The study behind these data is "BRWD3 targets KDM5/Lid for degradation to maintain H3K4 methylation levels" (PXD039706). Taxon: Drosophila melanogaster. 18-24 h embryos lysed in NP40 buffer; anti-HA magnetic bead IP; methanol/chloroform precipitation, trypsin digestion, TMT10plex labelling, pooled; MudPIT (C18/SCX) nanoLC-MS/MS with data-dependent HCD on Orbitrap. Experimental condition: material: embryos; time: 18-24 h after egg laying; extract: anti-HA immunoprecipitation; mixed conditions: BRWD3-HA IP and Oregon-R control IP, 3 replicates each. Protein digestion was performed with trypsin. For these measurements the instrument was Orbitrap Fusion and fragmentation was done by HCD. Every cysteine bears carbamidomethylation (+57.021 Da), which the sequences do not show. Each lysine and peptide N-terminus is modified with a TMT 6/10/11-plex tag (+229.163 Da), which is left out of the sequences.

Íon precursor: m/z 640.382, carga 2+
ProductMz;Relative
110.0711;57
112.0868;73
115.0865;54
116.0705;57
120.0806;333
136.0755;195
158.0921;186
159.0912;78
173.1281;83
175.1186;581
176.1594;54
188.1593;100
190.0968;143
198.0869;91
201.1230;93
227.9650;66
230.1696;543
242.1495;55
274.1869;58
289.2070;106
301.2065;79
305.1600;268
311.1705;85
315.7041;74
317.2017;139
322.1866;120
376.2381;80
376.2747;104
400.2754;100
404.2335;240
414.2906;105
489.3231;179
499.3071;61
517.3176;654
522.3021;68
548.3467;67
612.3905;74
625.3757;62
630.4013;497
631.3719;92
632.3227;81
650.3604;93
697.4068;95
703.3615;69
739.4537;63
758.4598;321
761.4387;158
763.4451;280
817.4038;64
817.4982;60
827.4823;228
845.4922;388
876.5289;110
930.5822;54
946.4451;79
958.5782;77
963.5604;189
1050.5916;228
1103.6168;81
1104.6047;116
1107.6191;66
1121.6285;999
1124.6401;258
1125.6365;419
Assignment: SSIIQSIFR
Assignment confidence: almost certain, 99%
Modifications: only the fixed ones
Calculated mass: 1278.7499 Da
Share of listed intensity explained: 59%
Bond coverage: 8 of 8
From protein: LD17001p (rdog, Q961D3)
Measured neutral mass: 1278.749 Da
Order taken from the database: none
Fragment annotation: y1 at 175.1186 | y2 at 322.1866 | y4 at 522.3021 | y5 at 650.3604 | y6 at 763.4451 | y7 at 876.5289 | y8 at 963.5604 | b1 at 317.2017 | b2 at 404.2335 | b3 at 517.3176 | b4 at 630.4013 | b5 at 758.4598 | b6 at 845.4922 | b7 at 958.5782 | y1-NH3 at 158.0921 | y2-NH3 at 305.1600 | b3-H2O at 499.3071 | b4-H2O at 612.3905 | b6-H2O at 827.4823 | a1 at 289.2070 | a2 at 376.2381 | a3 at 489.3231 | a6 at 817.4982 | a7 at 930.5822 | precursor-H2O 2+ at 631.3719 | int(SI-CO) at 173.1281 | int(SI) at 201.1230 | int(IQ) at 242.1495 | immonium R-NH3 at 112.0868 | immonium F at 120.0806 | whole tag at 230.1696